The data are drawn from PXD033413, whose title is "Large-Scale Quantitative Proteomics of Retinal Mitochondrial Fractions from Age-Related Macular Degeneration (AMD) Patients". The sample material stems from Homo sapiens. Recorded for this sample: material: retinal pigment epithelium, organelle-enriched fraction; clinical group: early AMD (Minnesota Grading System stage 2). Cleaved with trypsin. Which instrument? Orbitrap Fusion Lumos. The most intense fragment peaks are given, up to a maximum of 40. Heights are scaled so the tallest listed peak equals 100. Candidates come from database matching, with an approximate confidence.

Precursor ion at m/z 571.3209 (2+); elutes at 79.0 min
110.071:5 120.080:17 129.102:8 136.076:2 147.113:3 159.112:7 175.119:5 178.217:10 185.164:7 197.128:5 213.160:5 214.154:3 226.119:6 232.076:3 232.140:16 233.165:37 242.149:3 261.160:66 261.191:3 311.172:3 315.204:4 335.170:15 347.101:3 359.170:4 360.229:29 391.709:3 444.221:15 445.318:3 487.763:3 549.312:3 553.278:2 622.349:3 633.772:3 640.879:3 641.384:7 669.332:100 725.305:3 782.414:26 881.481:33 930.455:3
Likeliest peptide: FLVLPQPDGR
How sure: 99%
Matched intensity: 79% | Species: Homo sapiens | Observed mass: 1140.627 Da
Assigned peaks: 669.332 -> y6, 261.160 -> b2, 233.165 -> a2, 881.481 -> y8, 360.229 -> b3, 782.414 -> y7, 120.080 -> imm F, 232.140 -> y2, 335.170 -> y6^2+, 444.221 -> y4, 185.164 -> internal LV-28, 226.119 -> internal PQ, 213.160 -> internal LV, 175.119 -> y1, 391.709 -> y7^2+